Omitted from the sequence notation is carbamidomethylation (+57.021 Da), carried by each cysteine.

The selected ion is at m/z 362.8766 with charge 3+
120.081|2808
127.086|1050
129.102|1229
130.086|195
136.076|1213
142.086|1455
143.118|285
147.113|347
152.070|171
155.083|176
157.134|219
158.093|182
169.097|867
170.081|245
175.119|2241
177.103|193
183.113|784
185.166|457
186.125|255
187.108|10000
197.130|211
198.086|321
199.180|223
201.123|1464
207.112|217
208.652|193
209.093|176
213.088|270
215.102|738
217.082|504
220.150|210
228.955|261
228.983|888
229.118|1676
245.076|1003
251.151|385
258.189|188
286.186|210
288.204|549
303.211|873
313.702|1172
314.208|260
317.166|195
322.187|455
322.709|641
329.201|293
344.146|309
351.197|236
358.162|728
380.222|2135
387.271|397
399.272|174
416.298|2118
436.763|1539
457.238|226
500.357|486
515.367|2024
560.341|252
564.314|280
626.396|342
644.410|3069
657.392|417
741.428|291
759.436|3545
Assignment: DVLDEVIKR - 0.99
PTMs: none | Formula: C47H83N13O16 | Precursor error: -0.1 ppm | Explained intensity: 66% | Bonds covered: 7 of 8 | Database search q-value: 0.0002 | Observed mass: 1085.608 Da | Order not fixed by the main ion series: D1-V2
Peak identities:
- y1, 175.12
- y2, 303.21
- y3, 416.30
- y3 2+, 208.65
- y4, 515.37
- y4 2+, 258.19
- y5, 644.41
- y5 2+, 322.71
- y6, 759.44
- y6 2+, 380.22
- y7 2+, 436.76
- b2, 215.10
- y1-NH3, 158.09
- y2-NH3, 286.19
- y3-NH3, 399.27
- y5-H2O, 626.40
- y5-H2O 2+, 313.70
- y6-H2O, 741.43
- a2, 187.11
- internal-LD-CO, 201.12
- internal-DE-CO, 217.08
- internal-LD, 229.12
- internal-DE, 245.08
- internal-DEV, 344.15
- internal-LDE, 358.16

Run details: Recorded for this sample: organism: Metallosphaera javensis and Candidatus Micrarchaeota ARM-1; material: whole cells; treatment: co-culture with symbiont ARM-1. Protease for the digest: trypsin. Tandem mass spectra were obtained on Orbitrap Exploris 480 by means of HCD fragmentation.